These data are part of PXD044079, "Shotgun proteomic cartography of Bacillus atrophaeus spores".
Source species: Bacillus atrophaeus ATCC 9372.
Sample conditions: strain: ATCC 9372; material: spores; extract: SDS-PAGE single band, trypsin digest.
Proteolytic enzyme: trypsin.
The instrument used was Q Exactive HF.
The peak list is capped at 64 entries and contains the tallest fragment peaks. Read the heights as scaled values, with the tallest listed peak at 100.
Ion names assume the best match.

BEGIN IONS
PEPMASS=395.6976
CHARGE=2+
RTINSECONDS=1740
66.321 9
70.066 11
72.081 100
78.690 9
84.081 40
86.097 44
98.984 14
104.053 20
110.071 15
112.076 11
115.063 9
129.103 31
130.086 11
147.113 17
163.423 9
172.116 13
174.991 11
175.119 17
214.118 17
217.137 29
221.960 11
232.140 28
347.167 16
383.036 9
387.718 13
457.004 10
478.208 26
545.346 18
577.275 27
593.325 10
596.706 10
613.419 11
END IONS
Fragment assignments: 175.119 y1 +R | 232.140 y2 +G | 347.167 y3 +D | 478.208 y4 +M | 577.275 y5 +V | 214.118 b3 +GGV | 72.081 immonium V | 104.053 immonium M
Possible peptides:
  GGVVMDGR, probability 99%
Elemental formula: C31H55N11O11S
Calculated mass: 789.3803 Da
Bonds covered: 5 of 7
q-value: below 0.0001
Source protein: Cytidylate kinase (cmk, A0ABM5LY80)
Protein positions: 123-130
Observed mass: 789.381 Da